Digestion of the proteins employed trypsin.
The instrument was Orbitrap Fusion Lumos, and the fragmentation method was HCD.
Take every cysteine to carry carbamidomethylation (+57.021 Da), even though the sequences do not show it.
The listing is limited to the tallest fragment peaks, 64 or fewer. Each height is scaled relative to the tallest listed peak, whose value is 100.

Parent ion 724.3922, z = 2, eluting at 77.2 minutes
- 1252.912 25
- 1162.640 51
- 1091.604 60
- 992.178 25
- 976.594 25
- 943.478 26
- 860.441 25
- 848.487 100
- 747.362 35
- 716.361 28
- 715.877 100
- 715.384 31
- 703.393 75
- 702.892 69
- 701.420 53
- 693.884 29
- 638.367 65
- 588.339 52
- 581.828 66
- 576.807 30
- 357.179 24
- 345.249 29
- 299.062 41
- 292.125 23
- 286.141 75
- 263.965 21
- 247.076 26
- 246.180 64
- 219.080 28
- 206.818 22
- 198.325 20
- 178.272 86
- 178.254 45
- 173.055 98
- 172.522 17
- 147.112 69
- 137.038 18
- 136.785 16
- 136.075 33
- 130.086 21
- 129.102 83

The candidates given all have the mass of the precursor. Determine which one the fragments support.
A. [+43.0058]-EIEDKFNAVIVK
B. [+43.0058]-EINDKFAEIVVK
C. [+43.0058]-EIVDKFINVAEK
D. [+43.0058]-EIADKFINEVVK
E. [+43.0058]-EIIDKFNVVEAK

D; [+43.0058]-EIADKFINEVVK. Matched b and y fragment ions: 7 for A, 8 for B, 6 for C, 16 for D and 6 for E.

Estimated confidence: highly likely
Ions assigned: y1 = 147.112 | y2 = 246.180 | y3 = 345.249 | y5 = 588.339 | y6 = 701.420 | y7 = 848.487 | y8 = 976.594 | y9 = 1091.604 | y10 = 1162.640 | y10^2 = 581.828 | y11^2 = 638.367 | b1 = 173.055 | b2 = 286.141 | b3 = 357.179 | b6 = 747.362 | b7 = 860.441 | y1-H2O = 129.102 | y1-NH3 = 130.086 | prec-H2O^2 = 715.384 | prec-NH3^2 = 715.877